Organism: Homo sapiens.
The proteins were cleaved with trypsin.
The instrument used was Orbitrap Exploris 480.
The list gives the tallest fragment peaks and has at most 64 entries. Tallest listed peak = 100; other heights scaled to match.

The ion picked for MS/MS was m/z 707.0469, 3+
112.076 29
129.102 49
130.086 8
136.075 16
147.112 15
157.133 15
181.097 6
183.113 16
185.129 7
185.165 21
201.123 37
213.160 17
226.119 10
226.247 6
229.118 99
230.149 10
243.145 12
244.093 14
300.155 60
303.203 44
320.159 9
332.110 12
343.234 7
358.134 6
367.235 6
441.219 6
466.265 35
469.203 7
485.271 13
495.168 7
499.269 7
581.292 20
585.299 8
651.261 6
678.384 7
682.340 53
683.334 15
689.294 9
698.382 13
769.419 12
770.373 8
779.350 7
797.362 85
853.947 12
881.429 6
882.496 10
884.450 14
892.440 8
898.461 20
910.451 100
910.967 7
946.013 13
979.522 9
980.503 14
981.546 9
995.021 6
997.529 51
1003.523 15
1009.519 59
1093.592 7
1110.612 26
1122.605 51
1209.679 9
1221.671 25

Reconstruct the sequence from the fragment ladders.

The neutral mass is 2118.119 Da for the 3+ precursor at m/z 707.0469.

The y series goes from the C-terminus, and its starting value is water plus a proton (19.018):
y1 147.112: +128.094 = K
y(n) 303.203: +156.091 = a gap that may be R, or G + V (this step gives no order)
y(n) 466.265: +163.062 = Y
y(n) 581.292: +115.027 = D
y(n) 682.340: +101.048 = T
y(n) 797.362: +115.022 = D
y(n) 910.451: +113.089 = L/I
y(n) 1009.519: +99.068 = V
y(n) 1122.605: +113.086 = L/I
y(n) 1221.671: +99.066 = V
Subtract the last y ion from the whole peptide (MH+): 897.46 = an unresolved gap

In the b series, reading runs from the N-terminus and begins at a proton (1.007):
b2 229.118: +228.111 = a gap that may be D + L/I, or E + V, or M + P (this step gives no order)
b3 300.155: +71.037 = A
b(n) 770.373: +470.218 = an unresolved gap
b(n) 898.461: +128.088 = K
b(n) 997.529: +99.068 = V
b(n) 1110.612: +113.083 = L/I
b(n) 1209.679: +99.067 = V

Combined: [228.111 Da]A[470.218 Da]KVLVLDTDY[156.091 Da]K. These steps give only the mass of each gap. I and L are not distinguished.

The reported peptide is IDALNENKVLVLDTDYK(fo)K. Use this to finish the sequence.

228.111: ID, 228.111 by calculation
470.218: LNEN, 470.213 by calculation
156.091: K(fo), 156.090 by calculation
Calculated mass 2118.121 Da; observed 2118.119 Da.

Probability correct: 0.90
Fragment assignments:
m/z 147.112: y1
m/z 303.203: y2
m/z 466.265: y3
m/z 581.292: y4
m/z 682.340: y5
m/z 797.362: y6
m/z 910.451: y7
m/z 1009.519: y8
m/z 1122.605: y9
m/z 1221.671: y10
m/z 853.947: y14^2
m/z 946.013: y16^2
m/z 1003.523: y17^2
m/z 229.118: b2
m/z 300.155: b3
m/z 770.373: b7
m/z 898.461: b8
m/z 997.529: b9
m/z 499.269: b9^2
m/z 1110.612: b10
m/z 1209.679: b11
m/z 129.102: y1-18
m/z 130.086: y1-17
m/z 779.350: y6-18
m/z 892.440: y7-18
m/z 881.429: b8-17
m/z 441.219: b8-17^2
m/z 979.522: b9-18
m/z 980.503: b9-17
m/z 1093.592: b10-17
m/z 201.123: a2
m/z 157.133: internal AL-28
m/z 185.129: internal AL
m/z 185.165: internal VL-28
m/z 213.160: internal VL
m/z 243.145: internal NK
m/z 244.093: internal NE
m/z 320.159: internal YK(fo)
m/z 332.110: internal DTD
m/z 358.134: internal NEN
m/z 495.168: internal DTDY
m/z 136.075: Imm-Y